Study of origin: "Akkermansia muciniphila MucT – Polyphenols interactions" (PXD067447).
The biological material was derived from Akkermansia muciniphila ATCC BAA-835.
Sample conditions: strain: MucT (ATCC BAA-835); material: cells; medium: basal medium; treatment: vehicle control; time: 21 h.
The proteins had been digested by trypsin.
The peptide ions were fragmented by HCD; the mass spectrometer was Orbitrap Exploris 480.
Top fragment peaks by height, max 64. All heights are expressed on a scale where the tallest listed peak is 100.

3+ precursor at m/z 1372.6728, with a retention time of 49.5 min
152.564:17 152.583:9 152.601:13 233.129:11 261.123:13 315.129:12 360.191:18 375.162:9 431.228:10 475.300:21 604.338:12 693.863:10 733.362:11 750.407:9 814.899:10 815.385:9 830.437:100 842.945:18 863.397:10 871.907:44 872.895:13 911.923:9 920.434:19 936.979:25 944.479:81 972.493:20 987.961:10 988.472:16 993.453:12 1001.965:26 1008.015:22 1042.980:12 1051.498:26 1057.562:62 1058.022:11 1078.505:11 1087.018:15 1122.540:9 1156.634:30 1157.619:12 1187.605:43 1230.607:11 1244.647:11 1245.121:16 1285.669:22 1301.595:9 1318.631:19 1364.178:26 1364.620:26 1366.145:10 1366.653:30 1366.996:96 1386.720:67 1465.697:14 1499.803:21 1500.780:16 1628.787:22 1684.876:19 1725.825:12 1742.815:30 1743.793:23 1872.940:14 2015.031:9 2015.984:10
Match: QGELLEEYREAFYNPYVAAGMGQITEVINPEETRAK
Chance of being right: 0.99
Elemental formula: C182H279N47O60S; Bond coverage: 20 of 35; Organism: Akkermansia muciniphila; Order not fixed by the main ion series: Q1-E3, L4-A11, G20-M21, G22-Q23, P30-E31, T33-K36
Ion assignments: 233.129 is internal PY-28, 261.123 is internal PY, 315.129 is b3, 360.191 is internal PYV, 431.228 is internal PYVA, 475.300 is y4, 604.338 is y5, 693.863 is y12^2, 733.362 is b12^2, 750.407 is y13^2, 814.899 is b13^2, 830.437 is y7, 842.945 is y15^2, 863.397 is b14-17^2, 871.907 is b14^2, 911.923 is b15-17^2, 920.434 is b15^2, 936.979 is y17^2, 944.479 is y8, 972.493 is y18^2, 993.453 is b16-17^2, 1001.965 is b16^2, 1008.015 is y19^2, 1042.980 is b17-17^2, 1051.498 is b17^2, 1057.562 is y9, 1078.505 is b18-17^2, 1087.018 is b18^2, 1122.540 is b19^2, 1156.634 is y10, 1187.605 is y22^2, 1244.647 is y23^2, 1285.669 is y11, 1301.595 is b11-17, 1318.631 is b11, 1366.653 is p-18^3, 1366.996 is p-17^3, 1386.720 is y12, 1465.697 is b12, 1499.803 is y13, 1628.787 is b13, 1684.876 is y15, 1742.815 is b14, 1872.940 is y17, 2015.031 is y19